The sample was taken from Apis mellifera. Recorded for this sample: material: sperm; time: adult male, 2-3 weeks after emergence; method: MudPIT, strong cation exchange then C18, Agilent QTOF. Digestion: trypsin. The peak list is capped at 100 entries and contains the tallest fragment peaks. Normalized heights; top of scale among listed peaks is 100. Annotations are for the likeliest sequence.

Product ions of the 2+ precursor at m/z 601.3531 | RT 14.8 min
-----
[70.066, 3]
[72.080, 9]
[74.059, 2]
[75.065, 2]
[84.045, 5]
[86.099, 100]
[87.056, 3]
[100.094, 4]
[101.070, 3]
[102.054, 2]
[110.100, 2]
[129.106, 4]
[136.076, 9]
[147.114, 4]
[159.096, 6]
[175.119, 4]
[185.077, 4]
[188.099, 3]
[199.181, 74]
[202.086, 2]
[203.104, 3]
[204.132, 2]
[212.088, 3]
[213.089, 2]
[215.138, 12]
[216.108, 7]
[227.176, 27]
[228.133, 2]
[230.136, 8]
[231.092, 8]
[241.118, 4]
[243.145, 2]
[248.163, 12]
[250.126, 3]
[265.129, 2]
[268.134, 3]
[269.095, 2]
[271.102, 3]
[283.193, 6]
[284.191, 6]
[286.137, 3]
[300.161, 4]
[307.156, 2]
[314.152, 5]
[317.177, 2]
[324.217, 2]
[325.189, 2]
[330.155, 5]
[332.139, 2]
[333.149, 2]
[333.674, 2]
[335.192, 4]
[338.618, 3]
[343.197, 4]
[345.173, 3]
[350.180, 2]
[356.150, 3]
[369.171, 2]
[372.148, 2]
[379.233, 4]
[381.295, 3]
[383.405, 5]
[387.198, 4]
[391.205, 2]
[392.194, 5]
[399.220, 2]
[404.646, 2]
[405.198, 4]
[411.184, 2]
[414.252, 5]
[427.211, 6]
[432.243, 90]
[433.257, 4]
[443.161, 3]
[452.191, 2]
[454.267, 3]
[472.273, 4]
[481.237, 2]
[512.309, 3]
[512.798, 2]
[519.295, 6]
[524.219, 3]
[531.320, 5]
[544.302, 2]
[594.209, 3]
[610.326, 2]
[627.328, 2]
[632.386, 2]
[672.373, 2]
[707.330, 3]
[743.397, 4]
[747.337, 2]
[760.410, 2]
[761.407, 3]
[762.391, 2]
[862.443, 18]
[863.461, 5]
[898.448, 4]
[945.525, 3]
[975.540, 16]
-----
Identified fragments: 70.066 = Imm-P | 72.080 = Imm-V | 74.059 = Imm-T | 84.045 = Imm-E-H2O | 86.099 = Imm-L/I | 102.054 = Imm-E | 129.106 = y1-H2O | 147.114 = y1 | 199.181 = a2 | 215.138 = int IT | 227.176 = b2 | 248.163 = y2 | 268.134 = int PST-H2O | 286.137 = int PST | 317.177 = y3-H2O | 335.192 = y3 | 432.243 = y4 | 531.320 = y5 | 632.386 = y6 | 743.397 = y7-H2O | 761.407 = y7 | 862.443 = y8 | 863.461 = y8+i | 975.540 = y9
Leading candidate: LIITETVPSTK
Confidence: 0.99
Formula: C54H96N12O18 | Theoretical neutral mass: 1200.6966 Da | Backbone bonds with an ion: 9 of 10 | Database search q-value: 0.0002 | Protein match: Uncharacterized protein LOC107964304 (107964304, A0A7M7M462) | Position in protein: 113-123 | Observed mass: 1200.692 Da | Cleavage: one end was not made by the enzyme